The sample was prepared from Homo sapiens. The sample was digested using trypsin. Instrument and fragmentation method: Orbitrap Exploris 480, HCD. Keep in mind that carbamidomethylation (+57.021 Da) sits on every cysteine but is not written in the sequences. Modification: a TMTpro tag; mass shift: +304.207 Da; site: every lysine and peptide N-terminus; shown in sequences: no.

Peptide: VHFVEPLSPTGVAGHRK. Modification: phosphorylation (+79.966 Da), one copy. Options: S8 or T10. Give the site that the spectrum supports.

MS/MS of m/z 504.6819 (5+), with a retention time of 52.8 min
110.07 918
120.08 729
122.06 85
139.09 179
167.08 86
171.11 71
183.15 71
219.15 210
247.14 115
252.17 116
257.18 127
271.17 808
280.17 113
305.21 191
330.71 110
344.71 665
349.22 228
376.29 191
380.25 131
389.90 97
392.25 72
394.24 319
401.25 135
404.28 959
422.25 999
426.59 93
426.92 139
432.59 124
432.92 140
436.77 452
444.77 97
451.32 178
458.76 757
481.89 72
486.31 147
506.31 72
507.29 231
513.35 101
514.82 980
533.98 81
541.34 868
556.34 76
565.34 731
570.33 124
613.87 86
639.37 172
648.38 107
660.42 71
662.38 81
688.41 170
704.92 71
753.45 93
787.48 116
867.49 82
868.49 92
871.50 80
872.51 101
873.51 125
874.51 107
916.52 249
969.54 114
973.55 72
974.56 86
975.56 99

The modification is on S8: VHFVEPLS[Phospho]PTGVAGHRK. Take y_8^2 at 565.34 and y_9^2 at 613.87: this evidence fits S8 and not T10.

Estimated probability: 0.95
Labelled peaks: 514.82 y_7^2, 404.28 b_1, 110.07 immonium H, 541.34 b_2, 271.17 b_2^2, 458.76 b_5^2, 565.34 y_8^2, 120.08 immonium F, 344.71 b_3^2, 436.77 y_5^2, 394.24 b_4^2, 916.52 b_5, 507.29 b_6^2, 219.15 internal FV-CO, 376.29 a_1, 305.21 intact tag, 451.32 y_1, 688.41 b_3, 486.31 y_6^2, 401.25 y_4^2, 787.48 b_4, 247.14 internal FV, 648.38 y_10-H3PO4^2, 513.35 a_2, 753.45 y_12-H3PO4^2, 613.87 y_9^2, 556.34 y_8-H2O^2, 506.31 y_7-NH3^2, 660.42 a_3, 704.92 y_11-H3PO4^2, 171.11 internal VA